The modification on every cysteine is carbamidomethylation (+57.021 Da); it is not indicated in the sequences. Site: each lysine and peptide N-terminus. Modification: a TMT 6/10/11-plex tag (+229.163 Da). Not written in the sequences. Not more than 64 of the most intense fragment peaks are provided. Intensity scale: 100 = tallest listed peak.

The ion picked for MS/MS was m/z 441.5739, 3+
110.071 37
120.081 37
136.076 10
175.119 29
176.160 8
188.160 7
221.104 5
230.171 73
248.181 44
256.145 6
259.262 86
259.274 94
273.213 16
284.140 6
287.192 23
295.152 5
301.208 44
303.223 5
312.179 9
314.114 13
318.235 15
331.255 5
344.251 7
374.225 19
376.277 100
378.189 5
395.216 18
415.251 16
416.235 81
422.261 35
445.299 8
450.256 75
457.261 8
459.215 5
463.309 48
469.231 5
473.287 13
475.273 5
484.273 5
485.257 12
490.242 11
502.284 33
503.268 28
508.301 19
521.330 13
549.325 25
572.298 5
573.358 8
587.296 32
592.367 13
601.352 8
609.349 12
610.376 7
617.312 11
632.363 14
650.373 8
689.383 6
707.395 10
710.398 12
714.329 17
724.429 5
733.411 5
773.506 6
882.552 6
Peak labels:
m/z 175.119: y1
m/z 312.179: y2
m/z 459.215: y3
m/z 572.298: y4
m/z 287.192: b1
m/z 450.256: b2
m/z 549.325: b3
m/z 650.373: b4
m/z 295.152: y2-NH3
m/z 395.216: y3-CH4SO
m/z 508.301: y4-CH4SO
m/z 609.349: y5-CH4SO
m/z 710.398: y6-CH4SO
m/z 632.363: b4-H2O
m/z 733.411: b5-H2O
m/z 422.261: a2
m/z 521.330: a3
m/z 110.071: immonium H
m/z 136.076: immonium Y
m/z 230.171: cleaved tag
Proposed sequence: GYVTTLM(ox)HR - 99%
Mods: oxidation on M7
Formula: C55[13C]4H96N15[15N]O16S
Precursor mass error: -1.3 ppm
Share of listed intensity explained: 32%
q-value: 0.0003
Protein match: DNA polymerase I (polA, O34996)
Protein's organism: Bacillus subtilis
Order not shown by the fragments: none

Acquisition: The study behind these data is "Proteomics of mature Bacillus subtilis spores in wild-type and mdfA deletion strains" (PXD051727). The sample is from Bacillus subtilis PY79. Conditions of this sample: strain: PY79; material: mature spores; extract: high pH reversed-phase peptide fraction; fraction: 4. The protein sample was treated with trypsin for digestion. Acquisition instrument: Orbitrap Fusion.